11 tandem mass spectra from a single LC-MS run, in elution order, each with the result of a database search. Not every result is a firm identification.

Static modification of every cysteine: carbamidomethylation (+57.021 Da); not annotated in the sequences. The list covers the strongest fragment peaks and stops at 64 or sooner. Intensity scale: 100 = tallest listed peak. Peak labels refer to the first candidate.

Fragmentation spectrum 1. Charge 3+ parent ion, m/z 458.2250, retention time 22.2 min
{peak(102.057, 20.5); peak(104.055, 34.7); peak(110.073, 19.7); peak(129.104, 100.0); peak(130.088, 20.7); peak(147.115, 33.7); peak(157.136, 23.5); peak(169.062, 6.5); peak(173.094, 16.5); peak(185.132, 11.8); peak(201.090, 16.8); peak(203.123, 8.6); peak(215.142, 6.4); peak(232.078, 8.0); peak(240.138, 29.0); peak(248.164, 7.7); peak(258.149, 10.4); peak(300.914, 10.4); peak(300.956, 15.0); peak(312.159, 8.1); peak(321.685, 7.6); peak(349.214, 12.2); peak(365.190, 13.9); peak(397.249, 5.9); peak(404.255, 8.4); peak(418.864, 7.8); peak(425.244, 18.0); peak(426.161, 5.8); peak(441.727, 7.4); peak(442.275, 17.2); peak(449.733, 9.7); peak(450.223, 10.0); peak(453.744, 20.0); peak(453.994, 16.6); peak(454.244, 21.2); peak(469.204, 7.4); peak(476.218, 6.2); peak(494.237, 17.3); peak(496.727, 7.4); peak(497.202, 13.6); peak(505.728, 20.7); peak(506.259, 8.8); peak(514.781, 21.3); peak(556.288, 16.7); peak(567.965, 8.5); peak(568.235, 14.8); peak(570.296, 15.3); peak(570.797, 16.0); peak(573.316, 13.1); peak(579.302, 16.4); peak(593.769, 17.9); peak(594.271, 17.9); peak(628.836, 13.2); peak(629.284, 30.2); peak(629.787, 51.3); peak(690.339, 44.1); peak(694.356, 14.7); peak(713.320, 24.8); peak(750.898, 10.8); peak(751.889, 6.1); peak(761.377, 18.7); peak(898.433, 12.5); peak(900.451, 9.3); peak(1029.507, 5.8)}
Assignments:
147.12  y1
248.16  y2
349.21  y3
690.34  y6
761.38  y7
898.43  y8
593.77  y10++
629.28  y11++
185.13  b2
129.10  y1-H2O
130.09  y1-NH3
157.14  a2
426.16  internal CQH
497.20  internal ACQH
102.06  E immonium
110.07  H immonium
594.27  y10++ isotope
629.79  y11++ isotope
Best match: IACQHAPEDTTK as its M+2 isotope
Match confidence: secure, 99%
Modifications: only the fixed ones
Theoretical neutral mass: 1369.6296 Da
Matched intensity: 43%
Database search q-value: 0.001
Protein: Transcription repressor NadR (CKN69_07945, A0A2R7ZZI5)
Position in protein: 74-85
Observed mass: 1371.653 Da (M+2 peak)

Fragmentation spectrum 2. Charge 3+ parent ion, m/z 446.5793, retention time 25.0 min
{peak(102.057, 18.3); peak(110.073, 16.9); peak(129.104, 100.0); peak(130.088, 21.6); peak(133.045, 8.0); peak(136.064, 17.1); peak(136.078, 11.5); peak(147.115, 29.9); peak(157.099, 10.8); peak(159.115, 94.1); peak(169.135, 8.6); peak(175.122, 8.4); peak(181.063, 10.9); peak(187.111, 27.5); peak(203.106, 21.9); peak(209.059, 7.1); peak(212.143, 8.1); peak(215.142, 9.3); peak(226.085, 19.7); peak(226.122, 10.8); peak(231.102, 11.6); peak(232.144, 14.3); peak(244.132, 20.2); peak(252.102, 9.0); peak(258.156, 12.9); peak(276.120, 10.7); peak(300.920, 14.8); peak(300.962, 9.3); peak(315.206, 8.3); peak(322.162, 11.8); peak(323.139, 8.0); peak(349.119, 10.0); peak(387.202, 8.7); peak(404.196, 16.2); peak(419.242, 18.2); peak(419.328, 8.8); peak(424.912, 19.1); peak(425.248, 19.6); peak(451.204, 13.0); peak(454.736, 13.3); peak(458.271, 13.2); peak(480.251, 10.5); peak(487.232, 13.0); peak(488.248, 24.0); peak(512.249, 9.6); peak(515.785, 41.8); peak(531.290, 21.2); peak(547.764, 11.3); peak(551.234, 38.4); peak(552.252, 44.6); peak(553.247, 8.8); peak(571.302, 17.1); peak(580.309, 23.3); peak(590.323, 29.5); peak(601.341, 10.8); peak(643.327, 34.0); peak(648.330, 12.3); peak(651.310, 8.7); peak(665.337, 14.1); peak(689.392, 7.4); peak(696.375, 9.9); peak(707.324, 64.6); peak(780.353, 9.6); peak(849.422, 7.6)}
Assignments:
147.12  y1
203.11  y3++
590.32  y5
689.39  y6
849.42  y7
531.29  y9++
648.33  b5
129.10  y1-H2O
130.09  y1-NH3
212.14  b2-CH4SO
424.91  prec-CH4SO+++
102.06  E immonium
133.05  C(cam) immonium
425.25  prec-CH4SO+++ isotope
Best match: M[Oxidation]KLVCVGKEEK as its M+1 isotope
Match confidence: favoured, 75%
Observed mass: 1336.716 Da (M+1 peak)

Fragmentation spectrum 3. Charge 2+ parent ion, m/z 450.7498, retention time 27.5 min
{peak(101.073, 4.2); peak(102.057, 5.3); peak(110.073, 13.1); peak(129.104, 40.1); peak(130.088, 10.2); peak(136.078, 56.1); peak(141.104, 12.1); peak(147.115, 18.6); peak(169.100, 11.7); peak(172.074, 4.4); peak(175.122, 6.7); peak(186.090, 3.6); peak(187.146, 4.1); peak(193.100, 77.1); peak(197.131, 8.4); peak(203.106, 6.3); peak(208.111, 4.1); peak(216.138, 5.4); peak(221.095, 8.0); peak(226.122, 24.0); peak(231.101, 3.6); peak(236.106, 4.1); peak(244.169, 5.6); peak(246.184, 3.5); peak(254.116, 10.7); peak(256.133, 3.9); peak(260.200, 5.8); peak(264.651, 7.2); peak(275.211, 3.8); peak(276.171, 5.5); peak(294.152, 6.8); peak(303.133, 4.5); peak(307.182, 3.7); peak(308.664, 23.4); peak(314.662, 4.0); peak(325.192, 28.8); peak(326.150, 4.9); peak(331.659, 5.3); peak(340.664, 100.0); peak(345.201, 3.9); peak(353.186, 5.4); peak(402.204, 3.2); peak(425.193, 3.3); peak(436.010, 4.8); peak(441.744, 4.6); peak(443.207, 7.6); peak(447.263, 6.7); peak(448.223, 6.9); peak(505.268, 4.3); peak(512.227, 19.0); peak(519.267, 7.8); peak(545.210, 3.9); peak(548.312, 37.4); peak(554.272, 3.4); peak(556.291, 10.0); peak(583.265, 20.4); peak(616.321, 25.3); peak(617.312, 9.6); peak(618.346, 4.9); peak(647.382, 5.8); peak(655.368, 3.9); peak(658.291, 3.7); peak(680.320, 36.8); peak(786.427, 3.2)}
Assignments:
147.12  y1
246.18  y2
447.26  y4
548.31  y5
647.38  y6
254.12  b3
353.19  b4
129.10  y1-H2O
130.09  y1-NH3
236.11  b3-H2O
226.12  a3
325.19  a4
441.74  prec-H2O++
Best match: GN[Ammonia-loss]VVTSNVK
Match confidence: uncertain, 55%
Observed mass: 899.485 Da

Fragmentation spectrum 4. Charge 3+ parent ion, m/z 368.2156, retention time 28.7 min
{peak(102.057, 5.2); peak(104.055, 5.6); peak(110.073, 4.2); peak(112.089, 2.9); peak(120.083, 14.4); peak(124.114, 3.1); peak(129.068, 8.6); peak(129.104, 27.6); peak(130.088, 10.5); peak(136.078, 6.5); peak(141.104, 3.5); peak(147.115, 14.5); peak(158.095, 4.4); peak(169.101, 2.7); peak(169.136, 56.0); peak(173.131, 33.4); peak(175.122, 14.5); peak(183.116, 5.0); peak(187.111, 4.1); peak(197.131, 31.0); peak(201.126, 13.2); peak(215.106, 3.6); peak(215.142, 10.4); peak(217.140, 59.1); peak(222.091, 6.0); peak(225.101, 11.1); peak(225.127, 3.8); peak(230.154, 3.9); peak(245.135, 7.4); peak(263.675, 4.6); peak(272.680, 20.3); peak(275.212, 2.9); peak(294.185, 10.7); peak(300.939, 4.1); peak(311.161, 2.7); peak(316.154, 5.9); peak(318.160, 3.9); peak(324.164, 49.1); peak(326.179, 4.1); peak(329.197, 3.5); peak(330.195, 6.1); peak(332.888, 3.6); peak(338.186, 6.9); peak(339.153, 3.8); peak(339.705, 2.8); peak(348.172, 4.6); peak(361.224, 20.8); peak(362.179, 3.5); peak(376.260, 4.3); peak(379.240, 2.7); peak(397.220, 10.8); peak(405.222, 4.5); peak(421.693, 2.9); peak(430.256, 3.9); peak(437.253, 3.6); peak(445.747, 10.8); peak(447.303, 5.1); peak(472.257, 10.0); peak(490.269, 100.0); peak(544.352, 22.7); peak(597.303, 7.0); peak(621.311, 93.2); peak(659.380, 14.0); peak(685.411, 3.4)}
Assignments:
147.12  y1
275.21  y2
376.26  y3
447.30  y4
544.35  y5
272.68  y5++
659.38  y6
330.20  y6++
430.26  y8++
129.10  y1-H2O
130.09  y1-NH3
263.68  y5-H2O++
225.13  b2-H2O
326.18  b3-H2O
102.06  a1
215.14  a2
Best match: EITVDPATKK as its M+1 isotope
Match confidence: probable, 90%
Modifications: none
Theoretical neutral mass: 1100.6077 Da
Matched intensity: 19%
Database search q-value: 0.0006
Protein: Trehalose operon repressor (treR, A0A4R9CMS8)
Position in protein: 177-186
Observed mass: 1101.625 Da (M+1 peak)

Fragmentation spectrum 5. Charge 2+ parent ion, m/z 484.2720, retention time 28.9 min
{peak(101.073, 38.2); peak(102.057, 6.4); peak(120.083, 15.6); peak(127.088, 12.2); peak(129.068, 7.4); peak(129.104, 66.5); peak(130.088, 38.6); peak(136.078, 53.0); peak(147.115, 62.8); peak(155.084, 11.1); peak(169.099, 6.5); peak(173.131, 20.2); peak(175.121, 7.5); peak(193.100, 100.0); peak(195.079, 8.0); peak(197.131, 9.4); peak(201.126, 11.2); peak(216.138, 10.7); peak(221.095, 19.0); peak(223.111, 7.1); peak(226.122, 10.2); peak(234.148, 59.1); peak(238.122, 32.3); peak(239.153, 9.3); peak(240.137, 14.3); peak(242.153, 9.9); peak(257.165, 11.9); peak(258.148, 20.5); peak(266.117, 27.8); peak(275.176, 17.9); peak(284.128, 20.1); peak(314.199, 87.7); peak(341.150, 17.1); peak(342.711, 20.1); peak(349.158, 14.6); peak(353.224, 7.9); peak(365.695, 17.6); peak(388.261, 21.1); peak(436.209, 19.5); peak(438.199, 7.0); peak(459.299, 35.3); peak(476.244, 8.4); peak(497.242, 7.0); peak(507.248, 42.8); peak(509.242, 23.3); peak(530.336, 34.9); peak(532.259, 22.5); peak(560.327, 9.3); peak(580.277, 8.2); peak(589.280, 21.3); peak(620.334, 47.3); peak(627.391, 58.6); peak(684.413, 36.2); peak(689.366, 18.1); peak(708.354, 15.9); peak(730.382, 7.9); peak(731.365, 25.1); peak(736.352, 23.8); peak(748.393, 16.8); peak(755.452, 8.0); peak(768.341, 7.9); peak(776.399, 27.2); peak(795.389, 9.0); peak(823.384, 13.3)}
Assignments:
147.12  y1
275.18  y2
388.26  y3
459.30  y4
530.34  y5
627.39  y6
314.20  y6++
684.41  y7
342.71  y7++
755.45  y8
284.13  b3
341.15  b4
438.20  b5
509.24  b6
580.28  b7
129.10  y1-H2O
130.09  y1-NH3
257.17  y2-H2O
258.15  y2-NH3
195.08  b2-H2O
266.12  b3-H2O
226.12  internal AGP
240.14  internal PAA
353.22  internal PAAL
101.07  Q immonium
102.06  E immonium
Best match: [Glu->pyro-Glu]-ETAGPAALQK
Match confidence: favoured, 75%
Observed mass: 966.529 Da

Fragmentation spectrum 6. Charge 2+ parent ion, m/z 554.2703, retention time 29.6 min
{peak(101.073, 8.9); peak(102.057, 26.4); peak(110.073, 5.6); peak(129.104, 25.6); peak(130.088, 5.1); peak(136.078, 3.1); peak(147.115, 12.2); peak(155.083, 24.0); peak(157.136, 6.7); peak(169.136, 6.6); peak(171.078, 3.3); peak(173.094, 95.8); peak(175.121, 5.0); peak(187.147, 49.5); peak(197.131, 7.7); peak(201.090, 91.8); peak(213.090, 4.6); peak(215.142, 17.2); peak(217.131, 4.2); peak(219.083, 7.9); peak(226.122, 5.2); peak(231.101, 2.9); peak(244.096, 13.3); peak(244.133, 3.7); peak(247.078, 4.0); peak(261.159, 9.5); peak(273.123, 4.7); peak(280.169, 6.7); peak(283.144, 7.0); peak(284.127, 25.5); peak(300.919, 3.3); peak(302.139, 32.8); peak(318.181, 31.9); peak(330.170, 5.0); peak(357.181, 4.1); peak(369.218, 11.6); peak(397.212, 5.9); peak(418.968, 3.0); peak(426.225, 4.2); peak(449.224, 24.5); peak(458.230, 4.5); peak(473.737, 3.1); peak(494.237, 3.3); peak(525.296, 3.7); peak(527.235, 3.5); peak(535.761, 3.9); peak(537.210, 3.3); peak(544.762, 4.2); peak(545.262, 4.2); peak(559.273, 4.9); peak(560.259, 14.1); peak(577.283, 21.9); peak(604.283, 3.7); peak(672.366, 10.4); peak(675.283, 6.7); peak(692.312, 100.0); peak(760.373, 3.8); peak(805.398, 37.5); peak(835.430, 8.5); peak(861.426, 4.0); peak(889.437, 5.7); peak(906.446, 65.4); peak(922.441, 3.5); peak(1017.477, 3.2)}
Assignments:
147.12  y1
261.16  y2
318.18  y3
449.22  y4
577.28  y5
692.31  y6
805.40  y7
906.45  y8
201.09  b2
302.14  b3
129.10  y1-H2O
130.09  y1-NH3
244.13  y2-NH3
560.26  y5-NH3
675.28  y6-NH3
1017.48  y9-H2O
284.13  b3-H2O
397.21  b4-H2O
173.09  a2
544.76  prec-H2O++
187.15  internal TI-CO
197.13  internal TI-H2O
213.09  internal ET-H2O
215.14  internal TI
231.10  internal ET
244.10  internal DQ
330.17  internal TID
357.18  internal IDQ
458.23  internal TIDQ
101.07  Q immonium
102.06  E immonium
545.26  prec-H2O++ isotope
Best match: AETIDQMGNK as its M+1 isotope
Match confidence: secure, 99%
Modifications: none
Theoretical neutral mass: 1105.5074 Da
Matched intensity: 81%
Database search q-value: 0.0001
Observed mass: 1106.526 Da (M+1 peak)

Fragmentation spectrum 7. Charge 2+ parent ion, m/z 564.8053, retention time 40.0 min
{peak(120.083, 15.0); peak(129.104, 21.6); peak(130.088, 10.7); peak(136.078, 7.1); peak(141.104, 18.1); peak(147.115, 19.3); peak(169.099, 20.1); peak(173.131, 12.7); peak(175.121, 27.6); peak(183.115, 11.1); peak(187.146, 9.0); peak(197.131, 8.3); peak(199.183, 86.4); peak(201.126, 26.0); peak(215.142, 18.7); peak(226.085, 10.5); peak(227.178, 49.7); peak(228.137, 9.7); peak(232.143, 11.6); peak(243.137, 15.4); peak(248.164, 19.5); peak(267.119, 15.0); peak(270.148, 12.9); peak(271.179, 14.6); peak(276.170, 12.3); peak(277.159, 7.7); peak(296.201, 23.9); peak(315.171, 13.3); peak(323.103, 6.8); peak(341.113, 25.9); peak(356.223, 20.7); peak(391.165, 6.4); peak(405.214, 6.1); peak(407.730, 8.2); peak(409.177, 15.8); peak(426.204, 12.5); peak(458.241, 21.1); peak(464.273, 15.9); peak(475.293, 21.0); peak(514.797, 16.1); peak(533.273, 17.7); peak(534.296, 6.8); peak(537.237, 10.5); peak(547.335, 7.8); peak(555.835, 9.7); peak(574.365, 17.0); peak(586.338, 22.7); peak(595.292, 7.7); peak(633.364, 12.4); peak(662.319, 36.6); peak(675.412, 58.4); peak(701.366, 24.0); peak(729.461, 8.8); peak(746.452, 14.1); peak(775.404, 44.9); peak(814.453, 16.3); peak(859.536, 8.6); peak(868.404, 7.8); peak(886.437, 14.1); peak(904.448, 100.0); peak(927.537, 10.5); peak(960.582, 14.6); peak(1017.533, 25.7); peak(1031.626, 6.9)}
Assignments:
147.12  y1
248.16  y2
475.29  y4
574.37  y5
675.41  y6
226.09  b2
341.11  b3
129.10  y1-H2O
130.09  y1-NH3
323.10  b3-H2O
537.24  b5-H2O
Best match: [Glu->pyro-Glu]-ENDITVNITK
Match confidence: favoured, 70%
Observed mass: 1127.596 Da

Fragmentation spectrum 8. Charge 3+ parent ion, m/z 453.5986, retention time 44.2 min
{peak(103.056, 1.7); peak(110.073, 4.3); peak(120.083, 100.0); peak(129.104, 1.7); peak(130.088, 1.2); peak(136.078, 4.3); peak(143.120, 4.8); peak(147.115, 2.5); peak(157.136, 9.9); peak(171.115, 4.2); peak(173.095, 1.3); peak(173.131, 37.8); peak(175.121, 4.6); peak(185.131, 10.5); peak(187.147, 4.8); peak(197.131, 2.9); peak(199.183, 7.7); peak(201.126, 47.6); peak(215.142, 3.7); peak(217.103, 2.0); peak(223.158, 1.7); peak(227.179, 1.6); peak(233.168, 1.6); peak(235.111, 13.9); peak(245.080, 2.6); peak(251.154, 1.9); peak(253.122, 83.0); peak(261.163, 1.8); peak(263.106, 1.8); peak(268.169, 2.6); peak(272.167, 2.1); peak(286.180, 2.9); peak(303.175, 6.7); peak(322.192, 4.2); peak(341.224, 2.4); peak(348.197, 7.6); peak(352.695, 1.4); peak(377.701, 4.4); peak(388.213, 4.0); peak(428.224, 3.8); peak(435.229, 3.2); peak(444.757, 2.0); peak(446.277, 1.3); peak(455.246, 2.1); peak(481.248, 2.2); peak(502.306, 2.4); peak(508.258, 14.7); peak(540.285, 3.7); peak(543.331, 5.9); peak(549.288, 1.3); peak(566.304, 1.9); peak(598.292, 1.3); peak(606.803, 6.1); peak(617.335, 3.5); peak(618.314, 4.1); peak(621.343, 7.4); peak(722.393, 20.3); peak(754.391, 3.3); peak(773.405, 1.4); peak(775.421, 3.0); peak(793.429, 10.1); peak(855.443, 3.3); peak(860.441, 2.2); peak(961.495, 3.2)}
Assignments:
147.12  y1
773.41  y7
860.44  y8
961.50  y9
481.25  y9++
566.30  y11++
227.18  b2
129.10  y1-H2O
130.09  y1-NH3
199.18  a2
110.07  H immonium
Best match: IIGLTSSAHSLMK as its M+1 isotope
Match confidence: uncertain, 50%
Observed mass: 1357.774 Da (M+1 peak)

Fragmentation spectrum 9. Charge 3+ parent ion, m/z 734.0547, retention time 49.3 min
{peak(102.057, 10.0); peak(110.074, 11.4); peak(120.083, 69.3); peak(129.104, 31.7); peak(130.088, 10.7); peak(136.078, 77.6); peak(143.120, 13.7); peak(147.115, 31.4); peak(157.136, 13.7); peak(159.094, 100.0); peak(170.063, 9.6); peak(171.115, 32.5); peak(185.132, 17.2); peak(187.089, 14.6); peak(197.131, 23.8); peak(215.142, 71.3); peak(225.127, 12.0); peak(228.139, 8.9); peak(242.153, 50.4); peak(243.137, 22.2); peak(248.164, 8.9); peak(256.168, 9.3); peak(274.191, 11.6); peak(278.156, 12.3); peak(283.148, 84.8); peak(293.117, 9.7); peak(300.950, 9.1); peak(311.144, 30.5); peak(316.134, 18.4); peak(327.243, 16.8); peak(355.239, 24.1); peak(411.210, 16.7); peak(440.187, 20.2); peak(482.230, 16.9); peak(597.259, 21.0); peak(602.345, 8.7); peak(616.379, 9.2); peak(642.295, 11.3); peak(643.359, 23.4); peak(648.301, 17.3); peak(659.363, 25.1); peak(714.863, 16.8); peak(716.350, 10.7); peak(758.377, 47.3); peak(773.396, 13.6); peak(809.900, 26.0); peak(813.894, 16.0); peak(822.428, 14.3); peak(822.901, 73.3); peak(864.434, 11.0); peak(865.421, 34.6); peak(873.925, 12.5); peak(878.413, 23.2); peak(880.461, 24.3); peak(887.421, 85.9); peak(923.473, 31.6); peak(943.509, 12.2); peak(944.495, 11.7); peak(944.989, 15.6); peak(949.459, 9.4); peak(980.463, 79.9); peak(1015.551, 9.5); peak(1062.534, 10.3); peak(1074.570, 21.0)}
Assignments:
147.12  y1
482.23  y4
597.26  y5
880.46  y8
809.90  y15++
873.93  y16++
923.47  y17++
171.12  b2
242.15  b3
355.24  b4
129.10  y1-H2O
130.09  y1-NH3
865.42  y16-NH3++
143.12  a2
327.24  a4
256.17  internal AAL
102.06  E immonium
110.07  H immonium
136.08  Y immonium
Best match: VAALVQSESGQIHGIIN[Deamidated]GYDK
Match confidence: probable, 90%
Modifications: deamidation on N17
Theoretical neutral mass: 2199.1172 Da
Matched intensity: 30%
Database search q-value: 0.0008
Protein: Cell shape-determining protein MreC (mreC, A0AAW8RB56)
Position in protein: 184-204
Observed mass: 2199.142 Da

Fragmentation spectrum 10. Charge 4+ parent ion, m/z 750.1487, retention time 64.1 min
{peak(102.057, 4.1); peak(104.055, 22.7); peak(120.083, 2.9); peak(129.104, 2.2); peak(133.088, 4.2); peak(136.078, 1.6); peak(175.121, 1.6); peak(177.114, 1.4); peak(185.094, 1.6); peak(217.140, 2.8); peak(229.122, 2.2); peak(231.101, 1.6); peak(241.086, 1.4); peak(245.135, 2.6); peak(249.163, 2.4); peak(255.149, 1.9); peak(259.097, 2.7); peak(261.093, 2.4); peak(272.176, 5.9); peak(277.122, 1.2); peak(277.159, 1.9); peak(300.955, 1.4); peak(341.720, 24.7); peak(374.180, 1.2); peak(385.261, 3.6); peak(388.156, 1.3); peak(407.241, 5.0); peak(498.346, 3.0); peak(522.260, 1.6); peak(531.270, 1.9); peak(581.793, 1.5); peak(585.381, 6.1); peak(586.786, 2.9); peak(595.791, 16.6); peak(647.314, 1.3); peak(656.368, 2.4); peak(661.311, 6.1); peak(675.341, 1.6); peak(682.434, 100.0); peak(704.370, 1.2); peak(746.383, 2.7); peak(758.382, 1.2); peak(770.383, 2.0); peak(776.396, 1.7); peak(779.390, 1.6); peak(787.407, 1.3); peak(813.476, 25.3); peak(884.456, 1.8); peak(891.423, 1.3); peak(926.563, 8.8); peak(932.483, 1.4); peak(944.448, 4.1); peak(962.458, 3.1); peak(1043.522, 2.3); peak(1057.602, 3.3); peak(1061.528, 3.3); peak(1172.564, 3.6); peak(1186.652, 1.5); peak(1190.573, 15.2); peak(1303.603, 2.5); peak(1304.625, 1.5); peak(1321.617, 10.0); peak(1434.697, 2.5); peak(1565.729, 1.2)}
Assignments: none made
Best match: unassigned
Observed mass: 2996.566 Da

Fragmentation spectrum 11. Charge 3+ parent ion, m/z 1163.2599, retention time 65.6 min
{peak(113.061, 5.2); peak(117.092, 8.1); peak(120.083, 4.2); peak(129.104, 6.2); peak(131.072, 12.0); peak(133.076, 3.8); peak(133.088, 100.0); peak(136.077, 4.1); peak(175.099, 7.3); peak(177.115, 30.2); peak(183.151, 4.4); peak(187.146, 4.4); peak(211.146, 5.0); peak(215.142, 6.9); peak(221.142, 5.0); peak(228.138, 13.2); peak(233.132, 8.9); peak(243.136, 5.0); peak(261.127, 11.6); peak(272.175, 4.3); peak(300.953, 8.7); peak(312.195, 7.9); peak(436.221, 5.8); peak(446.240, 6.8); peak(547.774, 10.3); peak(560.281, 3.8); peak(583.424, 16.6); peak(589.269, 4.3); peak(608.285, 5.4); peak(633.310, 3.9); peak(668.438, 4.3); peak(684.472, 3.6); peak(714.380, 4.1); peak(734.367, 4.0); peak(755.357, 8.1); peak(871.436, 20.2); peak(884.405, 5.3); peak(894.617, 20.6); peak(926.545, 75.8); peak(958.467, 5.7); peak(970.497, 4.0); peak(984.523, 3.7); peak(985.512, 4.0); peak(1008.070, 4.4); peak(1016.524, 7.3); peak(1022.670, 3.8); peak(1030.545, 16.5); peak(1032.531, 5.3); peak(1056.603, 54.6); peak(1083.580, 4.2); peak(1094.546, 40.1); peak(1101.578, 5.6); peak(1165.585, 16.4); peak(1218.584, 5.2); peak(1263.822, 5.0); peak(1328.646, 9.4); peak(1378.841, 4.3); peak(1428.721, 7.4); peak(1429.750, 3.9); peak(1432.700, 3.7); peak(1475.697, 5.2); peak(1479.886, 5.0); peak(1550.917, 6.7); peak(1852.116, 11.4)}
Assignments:
608.29  y6
755.36  y7
884.41  y8
1094.55  y10
547.77  y10++
1165.59  y11
1328.65  y12
1475.70  y13
668.44  b6
970.50  b17++
1030.55  y10-CH4SO
1101.58  y11-CH4SO
120.08  F immonium
136.08  Y immonium
Best match: LKAELIELENNDTVLEDAFYAPLEFGTAGM[Oxidation]R as its M+2 isotope
Match confidence: favoured, 80%
Observed mass: 3486.758 Da (M+2 peak)

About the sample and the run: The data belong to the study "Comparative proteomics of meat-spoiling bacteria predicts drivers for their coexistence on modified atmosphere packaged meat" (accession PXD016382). Cells lysed in 8 M urea by bead beating, reduced (DTT), alkylated (chloroacetamide), trypsin digested, desalted; nanoLC C18 50 min gradient on Q Exactive HF-X, DDA, HCD, positive mode, label-free quantification. Sample details: material: bacterial cells; medium: meat simulation medium; time: exponential growth phase. The sample was digested using trypsin. The spectra come from Q Exactive HF-X, and fragmentation was by HCD.